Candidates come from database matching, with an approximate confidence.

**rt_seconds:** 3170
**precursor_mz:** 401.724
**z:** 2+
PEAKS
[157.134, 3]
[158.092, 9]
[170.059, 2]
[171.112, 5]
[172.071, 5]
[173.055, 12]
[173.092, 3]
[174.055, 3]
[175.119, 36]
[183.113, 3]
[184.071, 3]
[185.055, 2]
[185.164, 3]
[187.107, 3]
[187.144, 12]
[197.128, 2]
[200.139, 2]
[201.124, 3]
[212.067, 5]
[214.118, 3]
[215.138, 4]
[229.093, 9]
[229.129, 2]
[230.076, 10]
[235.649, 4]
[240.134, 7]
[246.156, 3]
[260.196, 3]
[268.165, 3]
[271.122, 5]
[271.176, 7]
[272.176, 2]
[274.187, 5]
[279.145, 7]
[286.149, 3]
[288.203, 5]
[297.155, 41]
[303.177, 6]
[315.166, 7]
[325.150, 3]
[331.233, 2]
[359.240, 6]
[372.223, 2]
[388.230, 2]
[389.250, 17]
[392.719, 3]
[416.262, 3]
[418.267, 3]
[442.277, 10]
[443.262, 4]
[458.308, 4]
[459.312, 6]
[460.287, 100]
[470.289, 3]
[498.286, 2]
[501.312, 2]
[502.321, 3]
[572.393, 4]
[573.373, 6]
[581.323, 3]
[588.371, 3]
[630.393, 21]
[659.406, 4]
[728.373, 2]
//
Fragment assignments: 175.119 (y1 +R); 288.203 (y2 +L); 389.250 (y3 +T); 460.287 (y4 +A); 573.373 (y5 +I); 630.393 (y6 +G); 173.055 (b2 +GD); 230.076 (b3 +G); 158.092 (y1-NH3); 271.176 (y2-NH3); 372.223 (y3-NH3); 442.277 (y4-H2O); 443.262 (y4-NH3); 212.067 (b3-H2O); 325.150 (b4-H2O); 392.719 (p-H2O^2); 171.112 (int(GI)); 173.092 (int(AT)); 187.144 (int(TL-CO)); 197.128 (int(TL-H2O)); 215.138 (int(TL))
Leading candidate: GDGIATLR, probability 0.99
Formula: C33H59N11O12 | Calculated monoisotopic mass: 801.4345 Da | Share of listed intensity explained: 59% | Backbone bonds with an ion: 6 of 7 | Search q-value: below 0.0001 | Residues the ladder does not order: G1-D2

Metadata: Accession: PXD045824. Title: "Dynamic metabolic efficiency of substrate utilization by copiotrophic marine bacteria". Species listed for the study: Alteromonas macleodii and Ruegeria pomeroyi DSS-3. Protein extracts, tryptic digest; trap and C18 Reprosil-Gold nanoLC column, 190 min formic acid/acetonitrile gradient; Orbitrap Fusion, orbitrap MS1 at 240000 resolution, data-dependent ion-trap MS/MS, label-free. Sample details: strain: DSS-3; material: cells; medium: acetate. The protein sample was treated with trypsin for digestion. The mass spectrometer was Orbitrap Fusion.